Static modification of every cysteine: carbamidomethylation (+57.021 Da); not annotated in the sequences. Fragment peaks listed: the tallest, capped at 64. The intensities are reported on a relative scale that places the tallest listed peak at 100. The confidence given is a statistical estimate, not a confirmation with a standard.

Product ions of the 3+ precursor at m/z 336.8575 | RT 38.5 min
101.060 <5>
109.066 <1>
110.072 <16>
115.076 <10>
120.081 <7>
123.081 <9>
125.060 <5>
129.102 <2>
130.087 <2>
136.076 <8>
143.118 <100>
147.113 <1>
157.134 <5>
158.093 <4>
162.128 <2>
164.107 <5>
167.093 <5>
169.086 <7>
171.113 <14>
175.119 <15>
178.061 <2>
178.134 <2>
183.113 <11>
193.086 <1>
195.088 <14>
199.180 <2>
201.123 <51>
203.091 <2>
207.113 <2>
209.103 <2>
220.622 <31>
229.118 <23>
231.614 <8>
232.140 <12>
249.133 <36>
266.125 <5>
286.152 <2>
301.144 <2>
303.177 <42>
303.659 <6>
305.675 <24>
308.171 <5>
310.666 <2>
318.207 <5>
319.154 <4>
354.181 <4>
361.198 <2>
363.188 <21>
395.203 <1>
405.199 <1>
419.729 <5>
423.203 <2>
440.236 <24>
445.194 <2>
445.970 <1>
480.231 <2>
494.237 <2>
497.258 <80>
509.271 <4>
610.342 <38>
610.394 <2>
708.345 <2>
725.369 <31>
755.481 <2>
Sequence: GLLDLGHAGR (secure, 99%)
Modified residues: none
Calculated mass: 1007.5512 Da
Precursor error: -0.6 ppm
Ion assignments: 110.072 -> H immonium, 143.118 -> a2, 158.093 -> y1-NH3, 167.093 -> int. GH-CO, 171.113 -> b2, 175.119 -> y1, 195.088 -> int. GH, 201.123 -> int. LD-CO, 209.103 -> int. HA, 220.622 -> y4²⁺, 229.118 -> int. LD, 232.140 -> y2, 249.133 -> y5²⁺, 266.125 -> int. GHA, 286.152 -> y3-NH3, 303.177 -> y3, 305.675 -> y6²⁺, 308.171 -> int. LGH, 354.181 -> y7-H2O²⁺, 363.188 -> y7²⁺, 419.729 -> y8²⁺, 440.236 -> y4, 480.231 -> y5-NH3, 497.258 -> y5, 610.342 -> y6, 708.345 -> y7-NH3, 725.369 -> y7

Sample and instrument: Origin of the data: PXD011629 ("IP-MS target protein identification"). Sample conditions: material: SDS-PAGE gel band of immunoprecipitate; treatment: immunoprecipitation with monoclonal antibody; extract: antibody pull-down, in-gel digest. Digestion of the proteins employed trypsin. Note that fragmentation was by HCD.